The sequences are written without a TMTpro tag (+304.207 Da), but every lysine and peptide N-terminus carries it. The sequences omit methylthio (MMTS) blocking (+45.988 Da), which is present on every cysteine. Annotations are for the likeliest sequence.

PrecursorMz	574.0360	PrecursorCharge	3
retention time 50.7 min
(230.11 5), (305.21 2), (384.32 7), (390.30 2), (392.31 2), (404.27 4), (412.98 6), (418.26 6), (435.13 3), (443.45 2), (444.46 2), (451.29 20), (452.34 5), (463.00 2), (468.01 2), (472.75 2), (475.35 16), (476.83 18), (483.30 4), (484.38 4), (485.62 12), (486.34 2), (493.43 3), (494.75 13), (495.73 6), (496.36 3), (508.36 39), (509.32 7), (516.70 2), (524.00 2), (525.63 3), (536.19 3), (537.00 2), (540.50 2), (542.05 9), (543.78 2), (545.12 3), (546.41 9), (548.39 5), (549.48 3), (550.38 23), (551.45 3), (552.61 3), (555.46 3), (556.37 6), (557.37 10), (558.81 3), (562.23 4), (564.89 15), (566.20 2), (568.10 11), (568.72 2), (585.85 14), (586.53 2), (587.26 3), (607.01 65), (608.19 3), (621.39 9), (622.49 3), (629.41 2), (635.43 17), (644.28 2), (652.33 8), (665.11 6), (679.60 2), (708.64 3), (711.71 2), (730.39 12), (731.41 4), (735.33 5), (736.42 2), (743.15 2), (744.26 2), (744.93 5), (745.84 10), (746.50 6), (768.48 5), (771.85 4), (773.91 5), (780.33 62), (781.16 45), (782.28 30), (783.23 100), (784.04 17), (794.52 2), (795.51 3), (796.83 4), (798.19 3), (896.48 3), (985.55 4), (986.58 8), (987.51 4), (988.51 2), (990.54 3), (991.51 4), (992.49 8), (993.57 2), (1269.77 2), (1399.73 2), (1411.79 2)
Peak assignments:
- 451.29: y(1) +K
- 550.38: y(2) +V
- 621.39: y(3) +A
- 768.48: y(4) +F
- 896.48: y(5) +Q
- 665.11: y(6)++ +K
- 476.83: b(3)++ +SKQ
- 585.85: b(5)++ +FA
- 1269.77: b(6) +V
- 635.43: b(6)++
- 568.10: precursor-H2O+++
- 452.34: y(1) isotope
- 551.45: y(2) isotope
- 622.49: y(3) isotope
Peptide call: SKQFAVK, probability 90%
Modifications: only the fixed ones | Molecular formula: C61[13C]21H137N13[15N]6O19 | Monoisotopic mass: 1719.0865 Da | Bonds covered: 6 of 6 | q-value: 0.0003 | Source protein: Sorting nexin-1 (SNX1, Q13596) | Residues: 178-184 | Measured neutral mass: 1719.086 Da

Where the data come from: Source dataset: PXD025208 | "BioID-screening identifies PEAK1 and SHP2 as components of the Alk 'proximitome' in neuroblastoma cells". The sample material stems from Homo sapiens. The sample: strain: neuroblastoma cell line expressing inducible ALK-BirA*; material: cells; extract: streptavidin pull-down of biotinylated proteins. Protease for the digest: trypsin. The measurements used Orbitrap Fusion Lumos as the mass spectrometer and CID for fragmentation. Fragment m/z values are accurate only to about 0.5.